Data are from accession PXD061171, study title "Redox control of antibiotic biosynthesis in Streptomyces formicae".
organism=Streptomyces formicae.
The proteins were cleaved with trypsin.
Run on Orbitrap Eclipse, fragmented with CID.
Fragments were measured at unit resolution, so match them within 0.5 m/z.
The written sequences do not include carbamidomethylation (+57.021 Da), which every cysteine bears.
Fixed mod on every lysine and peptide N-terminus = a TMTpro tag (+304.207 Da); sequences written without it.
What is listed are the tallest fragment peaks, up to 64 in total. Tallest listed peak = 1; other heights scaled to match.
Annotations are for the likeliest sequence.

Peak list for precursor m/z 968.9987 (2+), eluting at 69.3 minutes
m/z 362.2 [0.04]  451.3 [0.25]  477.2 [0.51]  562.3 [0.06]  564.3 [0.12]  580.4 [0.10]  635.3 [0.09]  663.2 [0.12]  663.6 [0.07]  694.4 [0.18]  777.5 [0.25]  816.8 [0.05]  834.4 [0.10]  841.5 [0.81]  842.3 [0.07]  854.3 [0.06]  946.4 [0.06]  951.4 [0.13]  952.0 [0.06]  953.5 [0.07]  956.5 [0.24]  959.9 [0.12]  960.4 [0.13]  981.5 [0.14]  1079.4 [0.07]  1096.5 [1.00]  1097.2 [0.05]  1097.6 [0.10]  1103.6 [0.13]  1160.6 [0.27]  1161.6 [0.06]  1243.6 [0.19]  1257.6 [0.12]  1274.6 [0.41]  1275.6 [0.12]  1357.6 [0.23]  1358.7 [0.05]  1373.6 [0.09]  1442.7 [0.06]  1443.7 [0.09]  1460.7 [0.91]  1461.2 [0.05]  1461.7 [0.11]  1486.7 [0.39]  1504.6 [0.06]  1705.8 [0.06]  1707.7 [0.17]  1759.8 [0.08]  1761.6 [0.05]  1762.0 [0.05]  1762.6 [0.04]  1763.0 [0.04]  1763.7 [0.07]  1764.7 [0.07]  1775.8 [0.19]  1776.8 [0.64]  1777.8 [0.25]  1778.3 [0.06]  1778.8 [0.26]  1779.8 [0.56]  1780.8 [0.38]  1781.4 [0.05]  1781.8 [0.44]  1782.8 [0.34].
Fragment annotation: 1096.5 -> b8 | 1460.7 -> y10 | 841.5 -> y4 | 477.2 -> b2 | 1274.6 -> y8 | 1486.7 -> b11 | 1160.6 -> y7 | 451.3 -> y1 | 777.5 -> b5 | 956.5 -> y5 | 1357.6 -> b10 | 1243.6 -> b9 | 694.4 -> y3 | 981.5 -> b7 | 1103.6 -> y6 | 663.2 -> b4 | 959.9 -> prec-H2O^2+ | 564.3 -> b3 | 1257.6 -> y8-NH3 | 1275.6 -> y8 iso1 | 580.4 -> y2 | 834.4 -> b6 | 1443.7 -> y10-NH3 | 635.3 -> a4 | 1373.6 -> y9 | 1079.4 -> b8-NH3 | 953.5 -> a7 | 842.3 -> y4 iso1 | 1442.7 -> y10-H2O | 1161.6 -> y7 iso1 | 562.3 -> y2-H2O | 1358.7 -> b10 iso1 | 362.2 -> b1
Candidates:
1. GDSVNGFDFNEK (prob. 99%)
Backbone bonds with an ion: 11 of 11
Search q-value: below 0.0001
Protein's organism: Streptomyces formicae
Measured neutral mass: 1935.983 Da